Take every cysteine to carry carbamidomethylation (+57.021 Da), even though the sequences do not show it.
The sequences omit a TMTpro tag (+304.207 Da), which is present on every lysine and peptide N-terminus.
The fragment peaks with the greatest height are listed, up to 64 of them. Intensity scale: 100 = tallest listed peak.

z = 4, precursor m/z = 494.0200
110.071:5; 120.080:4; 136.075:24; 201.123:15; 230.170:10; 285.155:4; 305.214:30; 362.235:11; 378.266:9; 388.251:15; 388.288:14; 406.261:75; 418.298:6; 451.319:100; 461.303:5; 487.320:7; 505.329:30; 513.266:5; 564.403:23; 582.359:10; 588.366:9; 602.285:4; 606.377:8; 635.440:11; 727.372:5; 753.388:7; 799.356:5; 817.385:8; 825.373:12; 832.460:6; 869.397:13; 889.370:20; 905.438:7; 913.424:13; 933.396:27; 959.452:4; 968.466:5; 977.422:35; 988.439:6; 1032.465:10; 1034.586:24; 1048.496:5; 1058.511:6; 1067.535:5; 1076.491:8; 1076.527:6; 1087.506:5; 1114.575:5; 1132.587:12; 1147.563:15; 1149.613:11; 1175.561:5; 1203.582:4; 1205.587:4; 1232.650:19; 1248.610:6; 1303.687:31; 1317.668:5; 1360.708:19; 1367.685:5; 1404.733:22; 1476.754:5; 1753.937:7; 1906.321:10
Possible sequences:
1. TVTAM[Oxidation]DVVYALK + a calcium ion in place of two protons (+37.947 Da) (site open) [fairly high]
Precursor neutral mass: 1972.051 Da
Peak assignments:
- 136.075: immonium Y
- 201.123: int. VT
- 305.214: intact tag
- 378.266: a_1
- 406.261: b_1
- 451.319: y_1
- 487.320: b_2-H2O
- 505.329: b_2
- 564.403: y_2
- 588.366: b_3-H2O
- 606.377: b_3
- 635.440: y_3
- 913.424: b_6-CH4SO
- 977.422: b_6
- 1048.496: a_7
- 1076.491: b_7
- 1132.587: y_7-NH3
- 1147.563: a_8
- 1149.613: y_7
- 1175.561: b_8
- 1232.650: y_8-CH4SO
- 1303.687: y_9-CH4SO
- 1367.685: y_9
- 1404.733: y_10-CH4SO

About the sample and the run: The sample derives from Mus musculus. The sample: material: chondrocytes; extract: total protein (unenriched); fraction: 11. Digestion enzyme: trypsin. MS instrument: Orbitrap Fusion Lumos.